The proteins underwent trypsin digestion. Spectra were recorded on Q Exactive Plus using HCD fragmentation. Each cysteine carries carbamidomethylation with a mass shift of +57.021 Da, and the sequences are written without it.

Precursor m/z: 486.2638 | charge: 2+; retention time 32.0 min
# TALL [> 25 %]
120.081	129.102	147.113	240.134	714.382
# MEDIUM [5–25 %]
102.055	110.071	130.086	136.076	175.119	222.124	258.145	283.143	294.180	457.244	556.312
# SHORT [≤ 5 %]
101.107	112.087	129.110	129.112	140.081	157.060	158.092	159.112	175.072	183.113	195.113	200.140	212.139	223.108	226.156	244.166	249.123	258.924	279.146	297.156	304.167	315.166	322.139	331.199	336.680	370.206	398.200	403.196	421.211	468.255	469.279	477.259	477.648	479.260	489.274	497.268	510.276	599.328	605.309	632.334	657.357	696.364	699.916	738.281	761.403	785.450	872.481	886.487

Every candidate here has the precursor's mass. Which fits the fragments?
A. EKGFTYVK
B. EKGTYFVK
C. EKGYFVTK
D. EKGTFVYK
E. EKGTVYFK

Answer: E

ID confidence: 0.99
Matched peaks: 101.107 = Imm-K; 102.055 = a1; 120.081 = Imm-F; 129.102 = y1-H2O; 130.086 = y1-NH3; 136.076 = Imm-Y; 147.113 = y1; 240.134 = b2-H2O; 258.145 = b2; 294.180 = y2; 297.156 = b3-H2O; 315.166 = b3; 398.200 = b4-H2O; 421.211 = GTVY internal; 457.244 = y3; 477.259 = precursor-H2O(2+); 497.268 = b5-H2O; 556.312 = y4; 657.357 = y5; 696.364 = y6-H2O; 714.382 = y6